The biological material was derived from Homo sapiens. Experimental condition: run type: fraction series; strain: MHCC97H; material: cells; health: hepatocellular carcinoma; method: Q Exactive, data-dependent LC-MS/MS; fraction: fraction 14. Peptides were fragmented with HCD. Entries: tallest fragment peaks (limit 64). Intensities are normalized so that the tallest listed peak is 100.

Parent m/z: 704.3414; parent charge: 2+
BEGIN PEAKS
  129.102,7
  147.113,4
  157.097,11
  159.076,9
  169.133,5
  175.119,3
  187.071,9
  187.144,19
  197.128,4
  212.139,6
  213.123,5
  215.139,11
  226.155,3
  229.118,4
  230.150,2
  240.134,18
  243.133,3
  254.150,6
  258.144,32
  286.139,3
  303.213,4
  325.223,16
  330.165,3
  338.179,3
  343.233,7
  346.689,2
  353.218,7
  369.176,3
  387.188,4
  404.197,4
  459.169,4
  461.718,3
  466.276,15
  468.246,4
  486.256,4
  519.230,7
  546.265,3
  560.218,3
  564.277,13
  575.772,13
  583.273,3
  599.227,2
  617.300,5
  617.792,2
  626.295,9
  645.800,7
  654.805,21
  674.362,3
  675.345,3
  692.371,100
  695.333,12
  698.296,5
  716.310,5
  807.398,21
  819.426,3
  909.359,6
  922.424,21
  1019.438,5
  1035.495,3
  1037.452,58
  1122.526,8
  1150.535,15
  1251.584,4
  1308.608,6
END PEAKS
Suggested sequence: VGTIDDDPEYRK
P(correct): 99%
PTMs: none | Molecular formula: C60H94N16O23 | Calculated mass: 1406.6678 Da | Error: +0.3 ppm | Bonds covered: 10 of 11 | From protein: Regulator of nonsense transcripts 3B (UPF3B, Q9BZI7) | Residues: 151-162 | Neutral mass: 1406.668 Da
Assigned peaks:
* 147.113 = y1 +K
* 303.213 = y2 +R
* 466.276 = y3 +Y
* 692.371 = y5 +PE
* 807.398 = y6 +D
* 922.424 = y7 +D
* 461.718 = y7++
* 1037.452 = y8 +D
* 519.230 = y8++
* 1150.535 = y9 +I
* 575.772 = y9++
* 1251.584 = y10 +T
* 626.295 = y10++
* 1308.608 = y11 +G
* 654.805 = y11++
* 157.097 = b2 +VG
* 258.144 = b3 +T
* 486.256 = b5 +ID
* 716.310 = b7 +DD
* 674.362 = y5-H2O
* 675.345 = y5-NH3
* 1019.438 = y8-H2O
* 645.800 = y11-H2O++
* 240.134 = b3-H2O
* 353.218 = b4-H2O
* 468.246 = b5-H2O
* 583.273 = b6-H2O
* 698.296 = b7-H2O
* 129.102 = a2
* 230.150 = a3
* 695.333 = parent-H2O++
* 159.076 = int(GT)
* 187.144 = int(TI-CO)
* 197.128 = int(TI-H2O)
* 215.139 = int(TI)
* 229.118 = int(ID)
* 330.165 = int(TID)
* 387.188 = int(GTID)
* 459.169 = int(IDDD)
* 546.265 = int(PEYR)